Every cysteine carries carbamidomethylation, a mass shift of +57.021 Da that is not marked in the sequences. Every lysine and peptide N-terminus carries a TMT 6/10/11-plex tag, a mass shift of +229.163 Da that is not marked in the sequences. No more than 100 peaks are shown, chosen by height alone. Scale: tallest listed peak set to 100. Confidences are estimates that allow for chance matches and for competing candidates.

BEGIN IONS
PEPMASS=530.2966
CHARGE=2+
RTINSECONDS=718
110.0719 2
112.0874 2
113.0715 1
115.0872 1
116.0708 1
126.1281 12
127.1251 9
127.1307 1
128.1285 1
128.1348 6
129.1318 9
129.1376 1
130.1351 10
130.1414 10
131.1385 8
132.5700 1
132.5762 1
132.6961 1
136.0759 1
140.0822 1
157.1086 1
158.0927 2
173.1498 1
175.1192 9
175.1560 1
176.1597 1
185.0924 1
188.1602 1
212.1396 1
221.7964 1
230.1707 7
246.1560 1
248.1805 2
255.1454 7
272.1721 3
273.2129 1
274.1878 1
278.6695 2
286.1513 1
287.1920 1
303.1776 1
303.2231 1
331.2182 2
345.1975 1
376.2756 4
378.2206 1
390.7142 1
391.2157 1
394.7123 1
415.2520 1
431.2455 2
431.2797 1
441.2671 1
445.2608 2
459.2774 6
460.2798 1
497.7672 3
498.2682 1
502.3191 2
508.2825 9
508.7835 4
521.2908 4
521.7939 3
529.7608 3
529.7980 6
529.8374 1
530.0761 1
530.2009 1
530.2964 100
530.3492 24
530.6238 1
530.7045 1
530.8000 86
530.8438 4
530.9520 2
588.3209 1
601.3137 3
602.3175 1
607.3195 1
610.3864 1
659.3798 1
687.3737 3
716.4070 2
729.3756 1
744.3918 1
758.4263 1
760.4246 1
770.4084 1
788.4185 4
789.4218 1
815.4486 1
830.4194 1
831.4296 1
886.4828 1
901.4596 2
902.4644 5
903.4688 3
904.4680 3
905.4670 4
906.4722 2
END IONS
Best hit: TQPMTPR (98%)
Mods: only the fixed ones; Molecular formula: C42[13C]4H79N12[15N]O13S; Theoretical neutral mass: 1058.5746 Da; Share of listed intensity explained: 52%; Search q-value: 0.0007; Protein match: Cyclic nucleotide-binding protein (DQK91_15115, A0A6P1ZHI2); Location: 16-22; Taxon: Oceanidesulfovibrio marinus
Peak annotations: 530.2964 -> parent^2, 126.1281 -> reporter ion, 130.1351 -> reporter ion, 130.1414 -> reporter ion, 127.1251 -> reporter ion, 129.1318 -> reporter ion, 175.1192 -> y1, 131.1385 -> reporter ion, 230.1707 -> whole tag, 255.1454 -> y2-NH3, 128.1348 -> reporter ion, 459.2774 -> b2, 521.2908 -> parent-H2O^2, 788.4185 -> b5, 521.7939 -> parent-H2O^2 isotope, 272.1721 -> y2, 687.3737 -> b4, 601.3137 -> y5, 158.0927 -> y1-NH3, 331.2182 -> b1, 112.0874 -> Imm-R-NH3, 729.3756 -> y6, 789.4218 -> b5 isotope, 760.4246 -> a5, 303.2231 -> a1, 128.1285 -> reporter ion, 602.3175 -> y5 isotope, 460.2798 -> b2 isotope, 129.1376 -> reporter ion, 770.4084 -> b5-H2O, 157.1086 -> y1-H2O, 431.2797 -> a2, 441.2671 -> b2-H2O, 659.3798 -> a4, 127.1307 -> reporter ion

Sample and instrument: Sample organism: Oceanidesulfovibrio marinus. Digest: trypsin. Spectra from Q Exactive Plus, fragmentation method HCD.